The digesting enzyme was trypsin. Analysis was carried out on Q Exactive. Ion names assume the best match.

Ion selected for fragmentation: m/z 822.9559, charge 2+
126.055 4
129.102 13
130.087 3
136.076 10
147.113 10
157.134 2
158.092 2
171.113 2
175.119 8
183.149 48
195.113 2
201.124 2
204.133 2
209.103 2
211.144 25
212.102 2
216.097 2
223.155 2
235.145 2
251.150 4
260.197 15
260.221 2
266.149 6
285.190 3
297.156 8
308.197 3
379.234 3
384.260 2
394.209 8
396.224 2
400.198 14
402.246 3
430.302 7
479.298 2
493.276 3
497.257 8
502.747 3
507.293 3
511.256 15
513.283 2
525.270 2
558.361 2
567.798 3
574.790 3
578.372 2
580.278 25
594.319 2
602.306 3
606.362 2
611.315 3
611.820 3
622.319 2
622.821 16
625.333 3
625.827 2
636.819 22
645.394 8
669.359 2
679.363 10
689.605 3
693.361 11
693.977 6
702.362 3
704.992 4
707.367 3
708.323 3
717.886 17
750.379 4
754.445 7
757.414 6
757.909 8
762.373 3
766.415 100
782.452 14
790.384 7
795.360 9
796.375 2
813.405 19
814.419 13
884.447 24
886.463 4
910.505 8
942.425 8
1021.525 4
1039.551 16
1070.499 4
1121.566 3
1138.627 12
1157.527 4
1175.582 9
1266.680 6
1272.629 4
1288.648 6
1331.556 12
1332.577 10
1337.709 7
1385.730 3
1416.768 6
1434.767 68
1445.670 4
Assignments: y1-H2O = 129.102 | y1-NH3 = 130.087 | y1 = 147.113 | internal GI = 171.113 | a2 = 183.149 | internal PP = 195.113 | b2 = 211.144 | internal SQ = 216.097 | y2 = 260.197 | internal PPA = 266.149 | internal PAQ = 297.156 | b3 = 308.197 | b4 = 379.234 | internal PPAQ = 394.209 | internal PAQV = 396.224 | y4 = 430.302 | a5 = 479.298 | internal PPAQV = 493.276 | b5 = 507.293 | internal PAQVE = 525.270 | y5 = 558.361 | b6 = 606.362 | internal PPAQVE = 622.319 | y11-NH3^2 = 625.333 | b12^2 = 636.819 | y6 = 645.394 | y12^2 = 669.359 | b13^2 = 693.361 | y13^2 = 717.886 | y14-H2O^2 = 757.414 | y14-NH3^2 = 757.909 | y14^2 = 766.415 | y7 = 782.452 | y8 = 910.505 | y9 = 1039.551 | y10 = 1138.627 | y11 = 1266.680 | b12 = 1272.629 | y12 = 1337.709 | b13 = 1385.730 | y13-H2O = 1416.768 | y13 = 1434.767
Sequences that fit:
- LPPAQVEQHSQGILK (very strong)
Monoisotopic mass: 1643.8995 Da | Precursor mass error: -1.4 ppm | Neutral mass: 1643.897 Da | Order not shown by the fragments: none